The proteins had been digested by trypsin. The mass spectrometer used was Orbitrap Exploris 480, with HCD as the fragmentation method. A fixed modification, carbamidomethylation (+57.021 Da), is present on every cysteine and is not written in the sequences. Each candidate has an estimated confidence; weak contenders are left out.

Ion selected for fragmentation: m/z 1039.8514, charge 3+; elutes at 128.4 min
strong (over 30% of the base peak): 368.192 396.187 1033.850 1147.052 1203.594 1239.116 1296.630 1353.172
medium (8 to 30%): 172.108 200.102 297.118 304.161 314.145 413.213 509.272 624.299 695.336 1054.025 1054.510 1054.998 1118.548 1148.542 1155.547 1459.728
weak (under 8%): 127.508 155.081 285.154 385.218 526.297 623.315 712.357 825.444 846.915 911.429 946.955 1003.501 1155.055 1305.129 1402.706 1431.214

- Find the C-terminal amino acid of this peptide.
  Arginine, symbol R.

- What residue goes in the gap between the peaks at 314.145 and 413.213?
  The spacing of 99.068 matches valine (V), whose residue mass is 99.068.

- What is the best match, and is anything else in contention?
  1) QAGGVLDAIGETIAEIAETTRVMVSGEDER [99%]

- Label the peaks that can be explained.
  y21^2 = 1147.052, parent-18^3 = 1033.850, y24^2 = 1296.630, y25^2 = 1353.172, y7^2 = 396.187, y22^2 = 1203.594, y23^2 = 1239.116, y2 = 304.161, y28^2 = 1459.728, b6-17 = 509.272, b8-17 = 695.336, b7-17 = 624.299, b2 = 200.102, b4-17 = 297.118, b5 = 413.213, y19^2 = 1054.025, a2 = 172.108, y20^2 = 1118.548, b4 = 314.145, y17^2 = 946.955, a5 = 385.218, b8 = 712.357, y26^2 = 1402.706, b6 = 526.297, b7-18 = 623.315, y18^2 = 1003.501, y27^2 = 1431.214, AGGV internal = 285.154, y16^2 = 911.429, b9 = 825.444, y15^2 = 846.915

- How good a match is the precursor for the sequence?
  The deviation from the calculated m/z of 1039.8505 is +0.9 ppm.

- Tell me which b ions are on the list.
  b2, b4, b5, b6, b8 and b9.